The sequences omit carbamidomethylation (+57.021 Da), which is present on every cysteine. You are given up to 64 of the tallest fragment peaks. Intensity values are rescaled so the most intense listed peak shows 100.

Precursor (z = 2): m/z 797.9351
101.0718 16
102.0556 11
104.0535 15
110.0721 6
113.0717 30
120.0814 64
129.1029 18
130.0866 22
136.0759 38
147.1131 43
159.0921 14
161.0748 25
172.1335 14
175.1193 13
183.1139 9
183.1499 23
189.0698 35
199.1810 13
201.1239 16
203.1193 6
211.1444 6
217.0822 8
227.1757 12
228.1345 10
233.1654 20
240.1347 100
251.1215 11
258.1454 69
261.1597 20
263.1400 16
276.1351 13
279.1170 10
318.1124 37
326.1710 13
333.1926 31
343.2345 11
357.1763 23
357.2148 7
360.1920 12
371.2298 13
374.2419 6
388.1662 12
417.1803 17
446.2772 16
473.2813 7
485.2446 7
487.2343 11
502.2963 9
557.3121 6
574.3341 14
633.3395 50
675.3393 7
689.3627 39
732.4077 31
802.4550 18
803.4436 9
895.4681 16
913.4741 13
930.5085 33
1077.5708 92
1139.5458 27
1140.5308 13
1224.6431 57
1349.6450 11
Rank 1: GSLLFFQIDQLWK
Probability correct: 99%
Share of listed intensity explained: 59%
Bond coverage: 10 of 12
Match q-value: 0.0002
From protein: Dynein heavy chain, putative (Tb11.02.0760, Q386I6)
Protein's organism: Trypanosoma brucei
Residues whose order the peaks leave open: G1-L3
Marked peaks: {"101.07": "immonium Q", "120.08": "immonium F", "129.10": "y1-H2O", "130.09": "y1-NH3", "147.11": "y1", "159.09": "immonium W", "183.11": "SL-H2O internal", "199.18": "LL-CO internal", "201.12": "SL internal", "227.18": "LL internal", "233.17": "LF-CO internal", "240.13": "b3-H2O", "258.15": "b3", "261.16": "LF internal", "276.14": "FQ internal", "333.19": "y2", "343.23": "a4", "357.18": "QID internal", "371.23": "b4", "374.24": "LLF internal", "446.28": "y3", "557.31": "y4-NH3", "574.33": "y4", "689.36": "y5", "802.46": "y6", "913.47": "y7-NH3", "930.51": "y7", "1077.57": "y8", "1224.64": "y9"}

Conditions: The sample was obtained from Trypanosoma brucei. BioID streptavidin enrichment; short SDS-PAGE single band, reduction, alkylation, in-gel trypsin digest; nanoLC C18 108 min gradient on Q Exactive, positive mode, top-12 data-dependent HCD. Experimental condition: material: cells; time: bloodstream form. Proteins were proteolysed with trypsin. The instrument in this experiment was Q Exactive. Charge deconvolution was applied to those fragments whose charge was readable.